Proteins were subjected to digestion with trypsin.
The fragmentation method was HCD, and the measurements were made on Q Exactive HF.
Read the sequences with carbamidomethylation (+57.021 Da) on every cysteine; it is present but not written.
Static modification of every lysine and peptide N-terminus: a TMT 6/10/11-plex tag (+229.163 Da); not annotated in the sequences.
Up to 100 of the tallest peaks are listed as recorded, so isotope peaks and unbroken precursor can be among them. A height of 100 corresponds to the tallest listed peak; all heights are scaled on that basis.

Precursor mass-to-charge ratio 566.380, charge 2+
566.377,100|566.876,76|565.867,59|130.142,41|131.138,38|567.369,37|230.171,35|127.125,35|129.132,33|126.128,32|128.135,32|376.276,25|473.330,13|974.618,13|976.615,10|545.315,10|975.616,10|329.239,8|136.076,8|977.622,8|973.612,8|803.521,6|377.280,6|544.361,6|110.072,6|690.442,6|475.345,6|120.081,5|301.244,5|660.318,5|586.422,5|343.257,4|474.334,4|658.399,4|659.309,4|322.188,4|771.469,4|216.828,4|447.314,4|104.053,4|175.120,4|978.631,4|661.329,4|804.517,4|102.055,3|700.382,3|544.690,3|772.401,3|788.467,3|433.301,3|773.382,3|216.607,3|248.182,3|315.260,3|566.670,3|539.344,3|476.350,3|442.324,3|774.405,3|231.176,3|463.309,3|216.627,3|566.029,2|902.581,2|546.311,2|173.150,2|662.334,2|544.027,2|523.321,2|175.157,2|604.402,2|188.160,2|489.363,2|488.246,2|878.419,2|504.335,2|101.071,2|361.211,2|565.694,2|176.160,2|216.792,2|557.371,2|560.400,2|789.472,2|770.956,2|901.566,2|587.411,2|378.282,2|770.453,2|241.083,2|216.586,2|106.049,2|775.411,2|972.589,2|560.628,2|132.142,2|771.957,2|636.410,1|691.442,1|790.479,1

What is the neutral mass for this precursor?
A neutral mass of 1130.745 Da follows from (m/z − 1.00728) × 2.

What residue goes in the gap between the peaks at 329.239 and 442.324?
The residue matching the gap of 113.085 is leucine or isoleucine (L/I), residue mass 113.084.

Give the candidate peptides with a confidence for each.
{"VIGGISK": 0.95}

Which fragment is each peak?
126.13 [reporter ion] | 127.13 [reporter ion] | 128.14 [reporter ion] | 129.13 [reporter ion] | 130.14 [reporter ion] | 131.14 [reporter ion] | 132.14 [reporter ion isotope] | 230.17 [tag ion] | 231.18 [tag ion isotope] | 301.24 [a1] | 329.24 [b1] | 376.28 [y1] | 377.28 [y1 isotope] | 378.28 [y1 2nd isotope] | 442.32 [b2] | 463.31 [y2] | 557.37 [p-H2O++] | 566.38 [p++] | 566.88 [p++ isotope] | 690.44 [y5] | 691.44 [y5 isotope] | 803.52 [y6] | 804.52 [y6 isotope]

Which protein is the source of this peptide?
Major facilitator superfamily domain containing 10 (Mfsd10, D3ZD83), residues 149 to 155; number of other genes with the same peptide: 1.

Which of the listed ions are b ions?
b1 and b2.

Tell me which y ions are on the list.
y1, y2, y5 and y6.